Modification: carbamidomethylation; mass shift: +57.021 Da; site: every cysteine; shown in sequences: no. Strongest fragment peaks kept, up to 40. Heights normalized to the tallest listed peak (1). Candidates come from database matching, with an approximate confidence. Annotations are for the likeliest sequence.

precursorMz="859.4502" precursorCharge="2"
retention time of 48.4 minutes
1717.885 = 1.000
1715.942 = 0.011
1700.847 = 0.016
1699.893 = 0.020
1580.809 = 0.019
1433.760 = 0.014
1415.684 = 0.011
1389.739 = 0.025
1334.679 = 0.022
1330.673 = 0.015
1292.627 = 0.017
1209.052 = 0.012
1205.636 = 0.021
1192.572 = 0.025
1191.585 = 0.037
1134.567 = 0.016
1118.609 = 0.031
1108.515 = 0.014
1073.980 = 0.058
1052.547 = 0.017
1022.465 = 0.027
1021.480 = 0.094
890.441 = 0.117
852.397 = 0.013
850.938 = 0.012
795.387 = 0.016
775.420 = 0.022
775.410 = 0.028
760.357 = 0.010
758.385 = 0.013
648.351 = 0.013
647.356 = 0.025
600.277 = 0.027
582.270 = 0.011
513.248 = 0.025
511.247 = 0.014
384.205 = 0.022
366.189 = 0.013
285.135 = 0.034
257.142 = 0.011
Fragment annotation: {"y7": 795.39, "y10": 1118.61, "y11": 1205.64, "y12": 1334.68, "y13": 1433.76, "y14": 1580.81, "b2": 285.14, "b3": 384.21, "b4": 513.25, "b5": 600.28, "b9": 1052.55, "b12": 1415.68, "b3-H2O": 366.19, "b5-H2O": 582.27, "a2": 257.14, "precursor-NH3²⁺": 850.94, "precursor": 1717.89}
Leading candidate: HFVESPLLESFEVGK
Assignment confidence: 99%
Next best: none
Chemical formula: C80H120N18O24
Calculated monoisotopic mass: 1716.8723 Da
Precursor error: +7.9 ppm
Bonds covered: 8 of 14
Observed mass: 1716.886 Da
Order not shown by the fragments: P6-L8, S10-E12, V13-K15

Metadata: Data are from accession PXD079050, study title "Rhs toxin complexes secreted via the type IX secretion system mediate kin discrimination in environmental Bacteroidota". The material is from Chryseobacterium nematophagum. Experimental condition: material: culture supernatant (secreted proteins); time: overnight culture; extract: TCA precipitation. Protease: trypsin. For these measurements the instrument was timsTOF HT.